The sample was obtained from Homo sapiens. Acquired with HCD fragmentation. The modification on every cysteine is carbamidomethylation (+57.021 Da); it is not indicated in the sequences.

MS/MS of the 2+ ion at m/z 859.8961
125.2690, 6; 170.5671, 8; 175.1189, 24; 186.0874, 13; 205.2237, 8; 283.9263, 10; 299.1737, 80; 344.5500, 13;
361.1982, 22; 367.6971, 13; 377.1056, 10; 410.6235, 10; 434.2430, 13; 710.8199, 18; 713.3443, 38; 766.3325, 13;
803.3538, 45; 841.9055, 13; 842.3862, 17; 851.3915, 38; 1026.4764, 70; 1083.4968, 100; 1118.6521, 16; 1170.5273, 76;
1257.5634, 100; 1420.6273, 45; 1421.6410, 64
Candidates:
#1 IGQYSSGPSETNHWR (99%)
Elemental formula: C74H107N23O25 | Monoisotopic mass: 1717.7808 Da | Share of listed intensity explained: 86% | Backbone bonds with an ion: 10 of 14 | Protein match: Synaptotagmin-17 (SYT17, Q9BSW7) | Precursor neutral mass: 1717.778 Da | Order taken from the database: G2-Q3, P8-S9, T11-H13
Annotated peaks: 175.12: y1 | 186.09: internal GQ | 299.17: b3 | 361.20: y2 | 710.82: y12++ | 713.34: y5 | 766.33: y13-NH3++ | 803.35: y14++ | 842.39: y6 | 851.39: precursor-NH3++ | 1026.48: y8 | 1083.50: y9 | 1170.53: y10 | 1257.56: y11 | 1420.63: y12 | 1421.64: y12 M+1